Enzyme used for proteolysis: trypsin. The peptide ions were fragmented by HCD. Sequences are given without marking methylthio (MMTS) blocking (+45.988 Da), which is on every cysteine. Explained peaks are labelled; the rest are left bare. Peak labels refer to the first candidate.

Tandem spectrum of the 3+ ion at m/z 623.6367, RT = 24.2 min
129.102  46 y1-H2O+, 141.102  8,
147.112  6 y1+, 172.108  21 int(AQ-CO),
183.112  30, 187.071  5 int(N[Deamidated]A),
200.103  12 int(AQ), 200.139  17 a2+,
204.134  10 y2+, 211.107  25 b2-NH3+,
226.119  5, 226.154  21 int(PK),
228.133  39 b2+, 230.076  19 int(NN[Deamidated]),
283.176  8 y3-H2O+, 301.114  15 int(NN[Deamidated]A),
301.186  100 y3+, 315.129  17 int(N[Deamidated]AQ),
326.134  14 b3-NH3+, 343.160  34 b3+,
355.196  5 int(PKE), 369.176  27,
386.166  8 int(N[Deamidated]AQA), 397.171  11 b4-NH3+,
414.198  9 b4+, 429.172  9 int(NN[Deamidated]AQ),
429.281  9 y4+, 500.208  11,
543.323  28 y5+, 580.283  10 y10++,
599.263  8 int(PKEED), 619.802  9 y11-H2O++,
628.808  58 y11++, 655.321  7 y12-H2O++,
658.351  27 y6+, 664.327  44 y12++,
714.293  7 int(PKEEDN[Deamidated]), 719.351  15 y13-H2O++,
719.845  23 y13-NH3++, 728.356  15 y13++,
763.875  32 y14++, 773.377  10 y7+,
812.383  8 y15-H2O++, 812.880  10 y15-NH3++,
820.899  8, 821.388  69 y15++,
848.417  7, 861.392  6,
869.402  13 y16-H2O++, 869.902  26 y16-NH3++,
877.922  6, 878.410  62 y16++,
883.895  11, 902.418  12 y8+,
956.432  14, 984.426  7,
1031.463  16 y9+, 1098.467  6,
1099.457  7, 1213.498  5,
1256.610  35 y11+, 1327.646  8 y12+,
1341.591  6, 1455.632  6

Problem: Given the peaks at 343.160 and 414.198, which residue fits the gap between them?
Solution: The interval measures 71.038 and matches alanine (A), residue mass 71.037.

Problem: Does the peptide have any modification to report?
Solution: Yes (deamidation on N3 and deamidation on N12).

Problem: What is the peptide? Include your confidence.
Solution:
1) LNN[Deamidated]AQAPKEEDN[Deamidated]NKPGK	fairly high, 95%

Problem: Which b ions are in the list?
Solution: b2, b3 and b4.